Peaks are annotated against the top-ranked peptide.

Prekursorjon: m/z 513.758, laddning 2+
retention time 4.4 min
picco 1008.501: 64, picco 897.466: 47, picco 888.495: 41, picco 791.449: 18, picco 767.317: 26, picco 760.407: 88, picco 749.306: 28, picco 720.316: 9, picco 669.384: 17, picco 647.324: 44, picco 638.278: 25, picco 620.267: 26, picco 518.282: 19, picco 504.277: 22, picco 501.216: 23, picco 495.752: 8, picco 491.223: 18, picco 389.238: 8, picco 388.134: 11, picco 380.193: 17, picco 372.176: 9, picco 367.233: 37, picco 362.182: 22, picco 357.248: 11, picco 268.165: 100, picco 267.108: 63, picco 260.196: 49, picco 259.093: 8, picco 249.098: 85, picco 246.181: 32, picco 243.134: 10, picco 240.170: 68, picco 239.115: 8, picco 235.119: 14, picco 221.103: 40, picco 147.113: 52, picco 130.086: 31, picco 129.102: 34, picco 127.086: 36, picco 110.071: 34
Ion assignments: 110.071 [Imm-H]; 129.102 [y1-H2O]; 130.086 [y1-NH3]; 147.113 [y1]; 239.115 [a2]; 243.134 [int. LE]; 249.098 [b2-H2O]; 259.093 [int. EE]; 260.196 [y2]; 267.108 [b2]; 362.182 [b3-H2O]; 372.176 [int. LEE]; 380.193 [b3]; 388.134 [int. EEE]; 389.238 [y3]; 491.223 [b4-H2O]; 501.216 [int. LEEE]; 518.282 [y4]; 620.267 [b5-H2O]; 638.278 [b5]; 647.324 [y5]; 749.306 [b6-H2O]; 760.407 [y6]; 767.317 [b6]; 897.466 [y7]
Putative peptide: EHLEEEIK
Assignment confidence: very high
Modified residues: none; Chemical formula: C44H71N11O17; Explained intensity: 60%; Backbone bonds with an ion: 7 of 7; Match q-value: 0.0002; Precursor neutral mass: 1025.501 Da

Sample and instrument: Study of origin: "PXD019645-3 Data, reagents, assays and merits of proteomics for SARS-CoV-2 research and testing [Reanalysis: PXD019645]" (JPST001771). Sample conditions: material: cells. Peptides were generated by digestion with trypsin. Mass spectrometer used: Orbitrap Fusion Lumos.